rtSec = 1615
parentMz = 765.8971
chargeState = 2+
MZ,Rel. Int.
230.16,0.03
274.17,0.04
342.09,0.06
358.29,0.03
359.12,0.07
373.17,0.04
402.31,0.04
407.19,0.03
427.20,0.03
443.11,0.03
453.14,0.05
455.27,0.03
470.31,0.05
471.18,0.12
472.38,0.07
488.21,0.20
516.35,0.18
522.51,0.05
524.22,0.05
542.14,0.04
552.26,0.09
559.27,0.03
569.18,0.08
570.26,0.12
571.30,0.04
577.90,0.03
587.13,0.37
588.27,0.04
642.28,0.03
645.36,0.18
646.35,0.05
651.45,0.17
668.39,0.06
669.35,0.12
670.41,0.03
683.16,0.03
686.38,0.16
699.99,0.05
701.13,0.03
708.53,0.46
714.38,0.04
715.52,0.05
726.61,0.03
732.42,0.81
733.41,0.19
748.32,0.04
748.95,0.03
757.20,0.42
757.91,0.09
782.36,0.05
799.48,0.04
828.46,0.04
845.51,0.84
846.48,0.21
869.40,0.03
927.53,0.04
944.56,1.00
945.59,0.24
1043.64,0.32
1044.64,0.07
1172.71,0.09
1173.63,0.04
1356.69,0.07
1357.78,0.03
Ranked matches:
1. DNEEVVLSENKVR: 99%
Modified residues: none; Calculated monoisotopic mass: 1529.7686 Da; Precursor mass error: +7.2 ppm; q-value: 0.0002; Neutral mass: 1529.780 Da; Order taken from the database: none
Fragment annotation:
230.16 b(2)
274.17 y(2)
342.09 b(3)-NH3
359.12 b(3)
402.31 y(3)
470.31 b(4)-H2O
471.18 b(4)-NH3
488.21 b(4)
516.35 y(4)
522.51 y(9)++
559.27 a(5)
569.18 b(5)-H2O
570.26 b(5)-NH3
571.30 b(5)-NH3 isotope
587.13 b(5) or y(10)++
645.36 y(5)
646.35 y(5) isotope
651.45 y(11)++
668.39 b(6)-H2O
669.35 b(6)-NH3
670.41 b(6)-NH3 isotope
686.38 b(6)
708.53 y(12)++
714.38 y(6)-H2O
732.42 y(6)
733.41 y(6) isotope
757.20 prec-H2O++
782.36 b(7)-NH3
799.48 b(7)
828.46 y(7)-NH3
845.51 y(7)
846.48 y(7) isotope
869.40 b(8)-NH3
927.53 y(8)-NH3
944.56 y(8)
945.59 y(8) isotope
1043.64 y(9)
1044.64 y(9) isotope
1172.71 y(10)
1173.63 y(10) isotope
1356.69 b(12)
1357.78 b(12) isotope

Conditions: Experimental condition: run type: standard; material: synthetic tryptic peptide pool. Instrument: Orbitrap Fusion ETD, CID. Expect fragment mass errors of up to 0.5 m/z. Sample: chemically synthesised peptides.